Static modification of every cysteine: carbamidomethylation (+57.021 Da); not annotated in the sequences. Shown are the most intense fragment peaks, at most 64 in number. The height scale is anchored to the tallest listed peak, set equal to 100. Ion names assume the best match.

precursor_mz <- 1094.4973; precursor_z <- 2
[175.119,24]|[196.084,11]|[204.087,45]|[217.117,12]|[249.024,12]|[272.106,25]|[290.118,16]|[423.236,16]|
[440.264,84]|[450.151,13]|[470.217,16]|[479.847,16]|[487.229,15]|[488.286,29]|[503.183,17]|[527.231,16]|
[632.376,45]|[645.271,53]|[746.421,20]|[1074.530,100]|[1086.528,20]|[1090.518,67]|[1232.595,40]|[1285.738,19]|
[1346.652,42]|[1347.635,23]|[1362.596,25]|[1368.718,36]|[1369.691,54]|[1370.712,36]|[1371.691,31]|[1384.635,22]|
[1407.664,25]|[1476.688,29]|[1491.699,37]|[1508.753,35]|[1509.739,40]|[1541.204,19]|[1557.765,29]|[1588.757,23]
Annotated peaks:
175.119  y(1)
272.106  b(3)-H2O
290.118  b(3)
488.286  y(4)
1074.530  y(10)
1232.595  y(12)
1346.652  y(13)
1588.757  y(15)
Ranking:
  ASMM(ox)YLENGTPDTAAMALER	probable, 90%
Modified residues: oxidation on M4 | Elemental formula: C90H146N24O33S3 | Precursor error: +7.0 ppm | Bonds covered: 7 of 19 | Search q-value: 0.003 | Protein match: Gamma-soluble NSF attachment protein (Napg, Q9CWZ7) | Taxon: Mus musculus | Measured neutral mass: 2186.980 Da | Stretches of unproven order: A1-M3, M4-Y5, L6-E7, G9-T10, P11-M16, A17-E19

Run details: The biological source of the sample is Mus musculus. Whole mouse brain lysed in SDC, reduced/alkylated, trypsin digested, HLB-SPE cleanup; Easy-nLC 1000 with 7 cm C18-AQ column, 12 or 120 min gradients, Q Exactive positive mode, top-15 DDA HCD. The proteins underwent trypsin digestion. Measured on Q Exactive (HCD).